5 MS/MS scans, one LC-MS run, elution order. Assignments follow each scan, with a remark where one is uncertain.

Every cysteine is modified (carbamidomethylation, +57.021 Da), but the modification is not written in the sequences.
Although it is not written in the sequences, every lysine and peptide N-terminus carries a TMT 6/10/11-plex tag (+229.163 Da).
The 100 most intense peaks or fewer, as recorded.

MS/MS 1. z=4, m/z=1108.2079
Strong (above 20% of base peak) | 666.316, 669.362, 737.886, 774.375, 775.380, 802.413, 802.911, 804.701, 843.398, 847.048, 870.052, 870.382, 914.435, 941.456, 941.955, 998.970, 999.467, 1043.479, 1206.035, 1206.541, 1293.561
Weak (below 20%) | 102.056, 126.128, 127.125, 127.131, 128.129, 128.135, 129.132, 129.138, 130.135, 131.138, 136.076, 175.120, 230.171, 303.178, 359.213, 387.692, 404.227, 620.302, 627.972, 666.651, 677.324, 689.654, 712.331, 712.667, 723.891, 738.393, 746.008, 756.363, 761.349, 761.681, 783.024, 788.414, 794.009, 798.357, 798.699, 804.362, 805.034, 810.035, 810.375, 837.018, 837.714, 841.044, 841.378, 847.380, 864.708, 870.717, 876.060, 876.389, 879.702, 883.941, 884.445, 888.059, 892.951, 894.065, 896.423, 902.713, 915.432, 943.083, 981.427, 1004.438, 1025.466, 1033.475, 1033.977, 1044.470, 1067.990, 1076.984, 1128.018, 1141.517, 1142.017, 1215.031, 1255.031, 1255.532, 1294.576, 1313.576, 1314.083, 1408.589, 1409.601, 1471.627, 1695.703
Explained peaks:
- 175.120: y1 +R
- 303.178: y2 +Q
- 404.227: y3 +T
- 620.302: y5 +SE
- 677.324: y6 +G
- 774.375: y7 +P
- 387.692: y7 2+
- 359.213: b1 +E
- 669.362: b8 2+
- 737.886: b9 2+ +H
- 802.413: b10 2+ +E
- 883.941: b11 2+ +Y
- 941.456: b12 2+ +D
- 627.972: b12 3+
- 998.970: b13 2+ +D
- 666.316: b13 3+
- 794.009: b16 3+ +S[Phospho]SE
- 1255.031: b17 2+ +E
- 837.018: b17 3+
- 879.702: b18 3+ +Q
- 756.363: y7-H2O
- 843.398: y8-H3PO4
- 914.435: y9-H3PO4
- 1043.479: y10-H3PO4
- 1206.541: y11-H3PO4
- 1293.561: y12-H3PO4
- 1408.589: y13-H3PO4
- 1695.703: y16-H3PO4
- 1033.475: b14-H3PO4 2+
- 1141.517: b16-H3PO4 2+
- 1206.035: b17-H3PO4 2+
- 1313.576: b19-H3PO4 2+
- 102.056: immonium E
- 136.076: immonium Y
- 230.171: whole tag
- 126.128: reporter
- 127.125: reporter
- 127.131: reporter
- 128.129: reporter
- 128.135: reporter
- 129.132: reporter
- 129.138: reporter
- 130.135: reporter
- 131.138: reporter
- 666.651: b13 3+ iso1
- 738.393: b9 2+ iso1
- 775.380: y7 iso1
- 802.911: b10 2+ iso1
- 884.445: b11 2+ iso1
- 915.432: y9-H3PO4 iso1
- 941.955: b12 2+ iso1
- 999.467: b13 2+ iso1
- 1033.977: b14-H3PO4 2+ iso1
- 1142.017: b16-H3PO4 2+ iso1
- 1255.532: b17 2+ iso1
- 1294.576: y12-H3PO4 iso1
- 1314.083: b19-H3PO4 2+ iso1
- 1409.601: y13-H3PO4 iso1
Proposed sequence: EYGSQEGKHEYDDS[Phospho]SEEQSAEDSYEAS[Phospho]PGSETQR [likely] / EYGSQEGKHEYDDSS[Phospho]EEQSAEDSYEAS[Phospho]PGSETQR [unlikely]
The fragments leave the site open.

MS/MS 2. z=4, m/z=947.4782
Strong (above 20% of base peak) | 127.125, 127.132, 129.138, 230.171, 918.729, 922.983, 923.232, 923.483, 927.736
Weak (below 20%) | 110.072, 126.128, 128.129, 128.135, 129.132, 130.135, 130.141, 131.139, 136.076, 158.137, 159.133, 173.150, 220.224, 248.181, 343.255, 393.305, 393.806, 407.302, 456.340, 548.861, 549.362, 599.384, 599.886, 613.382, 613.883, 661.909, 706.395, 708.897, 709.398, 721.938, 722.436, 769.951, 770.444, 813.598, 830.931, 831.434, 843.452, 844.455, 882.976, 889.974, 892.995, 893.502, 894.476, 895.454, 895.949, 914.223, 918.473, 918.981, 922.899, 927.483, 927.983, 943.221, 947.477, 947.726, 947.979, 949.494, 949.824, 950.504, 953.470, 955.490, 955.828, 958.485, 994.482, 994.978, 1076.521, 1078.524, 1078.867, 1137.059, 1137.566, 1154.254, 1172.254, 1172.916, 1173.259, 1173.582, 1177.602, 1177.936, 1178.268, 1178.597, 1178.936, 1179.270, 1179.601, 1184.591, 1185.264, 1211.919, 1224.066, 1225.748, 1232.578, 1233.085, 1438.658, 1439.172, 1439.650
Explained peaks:
- 706.395: y4
- 843.452: y5 +H
- 958.485: y6 +D
- 708.897: y8 2+ +TK
- 830.931: y10 2+ +ED
- 895.454: y11 2+ +E
- 343.255: b1 +L
- 456.340: b2 +L
- 813.598: b3 +K
- 407.302: b3 2+
- 548.861: b6 2+ +PGE
- 1225.748: b7 +E
- 613.382: b7 2+
- 661.909: b8 2+ +P
- 769.951: b10 2+ +SE
- 994.482: y13-H3PO4 2+
- 1232.578: y17-H3PO4 2+
- 1438.658: y21-H3PO4 2+
- 892.995: b12-H3PO4 2+
- 950.504: b13-H3PO4 2+
- 1137.059: b16-H3PO4 2+
- 922.983: p-H3PO4 4+
- 943.221: p-NH3 4+
- 947.477: p 4+
- 110.072: immonium H
- 136.076: immonium Y
- 230.171: whole tag
- 126.128: reporter
- 127.125: reporter
- 127.132: reporter
- 128.129: reporter
- 128.135: reporter
- 129.132: reporter
- 129.138: reporter
- 130.135: reporter
- 130.141: reporter
- 131.139: reporter
- 549.362: b6 2+ iso1
- 613.883: b7 2+ iso1
- 709.398: y8 2+ iso1
- 831.434: y10 2+ iso1
- 844.455: y5 iso1
- 893.502: b12-H3PO4 2+ iso1
- 895.949: y11 2+ iso1
- 923.232: p-H3PO4 4+ iso1
- 923.483: p-H3PO4 4+ iso2
- 947.726: p 4+ iso1
- 947.979: p 4+ iso2
- 994.978: y13-H3PO4 2+ iso1
- 1137.566: b16-H3PO4 2+ iso1
- 1233.085: y17-H3PO4 2+ iso1
Proposed sequence: LLKPGEEPSEYT[Phospho]DEEDTKDHSKQD [probable] / LLKPGEEPS[Phospho]EYTDEEDTKDHSKQD [unlikely]
The fragments leave the site open.
Elemental formula: C149[13C]16H261N34[15N]4O60P
Precursor mass error: +3.7 ppm
Share of listed intensity explained: 71%
Bond coverage: 13 of 23
Residues whose order the peaks leave open: P4-E6, S9-E10, Y11-D13, E15-D16, T17-K18, S21-D24

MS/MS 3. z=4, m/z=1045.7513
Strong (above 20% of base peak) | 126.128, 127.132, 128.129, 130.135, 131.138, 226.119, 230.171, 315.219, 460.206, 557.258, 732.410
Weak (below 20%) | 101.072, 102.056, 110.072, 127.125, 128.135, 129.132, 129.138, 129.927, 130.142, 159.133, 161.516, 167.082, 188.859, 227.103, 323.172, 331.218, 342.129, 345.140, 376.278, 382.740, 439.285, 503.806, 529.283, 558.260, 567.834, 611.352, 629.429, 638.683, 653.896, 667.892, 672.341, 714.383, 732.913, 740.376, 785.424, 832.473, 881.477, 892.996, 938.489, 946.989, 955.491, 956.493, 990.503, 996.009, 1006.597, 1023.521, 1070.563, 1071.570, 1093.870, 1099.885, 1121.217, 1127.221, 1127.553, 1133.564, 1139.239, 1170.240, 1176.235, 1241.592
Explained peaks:
- 460.206: y4
- 557.258: y5 +P
- 382.740: b4 2+
- 439.285: b5 2+ +I
- 1006.597: b6 +E
- 503.806: b6 2+
- 567.834: b8 2+ +GA
- 611.352: b9 2+ +S
- 667.892: b10 2+ +L
- 732.410: b11 2+ +E
- 1093.870: b25 3+
- 345.140: y3-H2O
- 938.489: b15-H3PO4 2+
- 996.009: b16-H3PO4 2+
- 226.119: int. QP
- 323.172: int. QPP
- 101.072: immonium Q
- 102.056: immonium E
- 110.072: immonium H
- 230.171: whole tag
- 126.128: reporter
- 127.125: reporter
- 127.132: reporter
- 128.129: reporter
- 128.135: reporter
- 129.132: reporter
- 129.138: reporter
- 130.135: reporter
- 130.142: reporter
- 131.138: reporter
- 558.260: y5 iso1
- 732.913: b11 2+ iso1
Proposed sequence: RQLHIEGASLELS[Phospho]DDDTESKTSDVNDTQPPQSE [possible] / RQLHIEGASLELSDDDTESKTS[Phospho]DVNDTQPPQSE [unlikely] / RQLHIEGASLELSDDDTES[Phospho]KTSDVNDTQPPQSE [unlikely] / RQLHIEGASLELSDDDTESKT[Phospho]SDVNDTQPPQSE [unlikely]
The fragments leave the site open.

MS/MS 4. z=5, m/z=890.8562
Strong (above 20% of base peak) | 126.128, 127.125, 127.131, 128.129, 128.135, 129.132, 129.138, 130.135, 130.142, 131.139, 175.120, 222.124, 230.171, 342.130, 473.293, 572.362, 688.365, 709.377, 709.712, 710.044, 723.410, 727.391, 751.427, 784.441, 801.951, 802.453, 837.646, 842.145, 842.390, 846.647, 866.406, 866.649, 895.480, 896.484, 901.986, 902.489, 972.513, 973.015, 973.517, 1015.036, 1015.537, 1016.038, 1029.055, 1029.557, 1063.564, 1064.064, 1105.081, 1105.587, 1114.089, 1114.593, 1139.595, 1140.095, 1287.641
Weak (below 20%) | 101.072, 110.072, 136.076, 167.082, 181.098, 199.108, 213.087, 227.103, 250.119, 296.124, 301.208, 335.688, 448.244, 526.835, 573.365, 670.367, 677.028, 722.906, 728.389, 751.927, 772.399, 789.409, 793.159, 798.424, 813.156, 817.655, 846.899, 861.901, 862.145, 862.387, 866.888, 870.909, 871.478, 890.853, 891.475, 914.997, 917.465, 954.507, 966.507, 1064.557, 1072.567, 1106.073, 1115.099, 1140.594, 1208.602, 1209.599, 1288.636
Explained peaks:
- 175.120: y1 +R
- 688.365: y6
- 789.409: y7 +T
- 917.465: y8 +Q
- 1287.641: y11 +PCL
- 901.986: y14 2+ +GTK
- 966.507: y15 2+ +E
- 1015.036: y16 2+ +P
- 677.028: y16 3+
- 1063.564: y17 2+ +P
- 709.377: y17 3+
- 301.208: b1 +A
- 473.293: b3 +TA
- 572.362: b4 +V
- 784.441: b6 +PD
- 871.478: b7 +S
- 751.427: b10 2+ +LCK
- 801.951: b11 2+ +T
- 914.997: b13 2+ +PE
- 972.513: b14 2+ +D
- 1029.055: b15 2+ +I
- 1072.567: b16 2+ +S
- 1105.081: y18-H3PO4 2+
- 1114.089: b17-H3PO4 2+
- 890.853: p 5+
- 181.098: int. TP-H2O
- 199.108: int. TP
- 213.087: int. PD
- 227.103: int. PE
- 342.130: int. PED
- 101.072: immonium Q
- 230.171: whole tag
- 126.128: reporter
- 127.125: reporter
- 127.131: reporter
- 128.129: reporter
- 128.135: reporter
- 129.132: reporter
- 129.138: reporter
- 130.135: reporter
- 130.142: reporter
- 131.139: reporter
- 573.365: b4 iso1
- 709.712: y17 3+ iso1
- 710.044: y17 3+ iso2
- 751.927: b10 2+ iso1
- 802.453: b11 2+ iso1
- 902.489: y14 2+ iso1
- 973.015: b14 2+ iso1
- 973.517: b14 2+ iso2
- 1015.537: y16 2+ iso1
- 1016.038: y16 2+ iso2
- 1029.557: b15 2+ iso1
- 1064.064: y17 2+ iso1
- 1064.557: y17 2+ iso2
- 1105.587: y18-H3PO4 2+ iso1
- 1114.593: b17-H3PO4 2+ iso1
- 1115.099: b17-H3PO4 2+ iso2
- 1288.636: y11 iso1
Proposed sequence: ATAVPDSLCKTPEDIST[Phospho]PPEGTKPCLQTPVTSER [probable]
Elemental formula: C179[13C]12H317N45[15N]3O66PS2
Precursor mass error: +0.7 ppm
Share of listed intensity explained: 66%
Bond coverage: 20 of 33
Residues whose order the peaks leave open: T2-A3, P5-D6, L8-K10, P12-E13, G21-K23, P24-L26, P29-E33

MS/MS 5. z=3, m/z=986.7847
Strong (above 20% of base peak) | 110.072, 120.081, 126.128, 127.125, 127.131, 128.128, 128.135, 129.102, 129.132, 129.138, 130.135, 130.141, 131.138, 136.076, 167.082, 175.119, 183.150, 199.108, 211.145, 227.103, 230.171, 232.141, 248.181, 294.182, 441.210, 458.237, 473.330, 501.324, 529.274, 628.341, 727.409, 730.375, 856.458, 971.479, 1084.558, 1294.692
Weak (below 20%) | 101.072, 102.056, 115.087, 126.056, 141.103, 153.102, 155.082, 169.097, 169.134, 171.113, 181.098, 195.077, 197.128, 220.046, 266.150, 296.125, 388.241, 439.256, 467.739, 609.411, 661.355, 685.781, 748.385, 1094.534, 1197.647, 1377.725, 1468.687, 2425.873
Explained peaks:
- 175.119: y1 +R
- 232.141: y2 +G
- 181.098: y3 2+ +E
- 458.237: y4 +P
- 529.274: y5 +A
- 628.341: y6 +V
- 727.409: y7 +V
- 856.458: y8 +E
- 971.479: y9 +D
- 1084.558: y10 +L
- 1197.647: y11 +L
- 1294.692: y12 +P
- 388.241: b2 +TG
- 501.324: b3 +L
- 661.355: b4 +C
- 441.210: y4-NH3
- 1377.725: y13-H3PO4
- 730.375: b5-H3PO4
- 473.330: a3
- 141.103: int. AP-CO
- 169.097: int. AP
- 171.113: int. GL
- 183.150: int. PL-CO
- 199.108: int. PE-CO
- 211.145: int. PL
- 227.103: int. PE
- 439.256: int. PLLD
- 102.056: immonium E
- 230.171: whole tag
- 126.128: reporter
- 127.125: reporter
- 127.131: reporter
- 128.128: reporter
- 128.135: reporter
- 129.132: reporter
- 129.138: reporter
- 130.135: reporter
- 130.141: reporter
- 131.138: reporter
Proposed sequence: TGLCS[Phospho]PEDNSLT[Phospho]PLLDEVVAPEGR [likely] / TGLCSPEDNS[Phospho]LT[Phospho]PLLDEVVAPEGR [unlikely]
The fragments leave the site open.

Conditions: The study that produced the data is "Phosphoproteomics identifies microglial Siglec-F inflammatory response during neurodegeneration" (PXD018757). Sample species: Mus musculus. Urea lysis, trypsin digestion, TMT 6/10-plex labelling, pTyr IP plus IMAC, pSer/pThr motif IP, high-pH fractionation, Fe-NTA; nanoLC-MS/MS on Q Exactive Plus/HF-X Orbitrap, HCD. For digestion, trypsin was used. Frag. method: HCD.